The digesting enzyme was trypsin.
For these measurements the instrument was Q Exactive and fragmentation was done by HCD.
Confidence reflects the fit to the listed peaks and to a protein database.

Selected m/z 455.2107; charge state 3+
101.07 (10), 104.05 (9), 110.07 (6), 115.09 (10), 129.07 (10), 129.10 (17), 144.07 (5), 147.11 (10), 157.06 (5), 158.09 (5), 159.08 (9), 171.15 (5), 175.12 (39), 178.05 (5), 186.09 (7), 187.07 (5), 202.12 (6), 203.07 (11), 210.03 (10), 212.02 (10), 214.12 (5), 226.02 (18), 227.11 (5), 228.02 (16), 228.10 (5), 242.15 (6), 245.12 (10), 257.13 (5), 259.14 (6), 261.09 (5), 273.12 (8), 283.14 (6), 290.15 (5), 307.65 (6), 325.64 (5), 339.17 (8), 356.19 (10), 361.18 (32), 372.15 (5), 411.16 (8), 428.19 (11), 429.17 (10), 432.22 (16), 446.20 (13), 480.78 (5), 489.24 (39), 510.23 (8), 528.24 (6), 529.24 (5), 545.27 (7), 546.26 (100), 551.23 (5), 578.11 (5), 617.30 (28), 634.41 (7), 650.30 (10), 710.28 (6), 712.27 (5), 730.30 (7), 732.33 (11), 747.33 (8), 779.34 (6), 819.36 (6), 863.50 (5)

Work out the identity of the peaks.
101.07 is internal AG-CO; 129.07 is internal AG; 158.09 is y1-NH3; 159.08 is internal DA-CO; 175.12 is y1; 186.09 is internal AGG; 187.07 is internal DA; 203.07 is internal SD; 227.11 is b2-H2O; 228.10 is b2-NH3; 245.12 is b2; 257.13 is internal AGGA; 273.12 is y2-NH3; 290.15 is y2; 307.65 is b7-H2O++; 361.18 is y3; 428.19 is b5-H2O; 429.17 is b5-NH3; 432.22 is y4; 446.20 is b5; 489.24 is y5; 528.24 is b6-NH3; 529.24 is y6-NH3; 545.27 is b6; 546.26 is y6; 617.30 is y7; 730.30 is b8-NH3; 732.33 is y8; 747.33 is b8; 819.36 is y9

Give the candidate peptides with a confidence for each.
SR[Deamidated]GGSVSDAGGAADR, probability 90%

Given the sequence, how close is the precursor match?
theoretical_mz=455.2114; error=-1.5 ppm.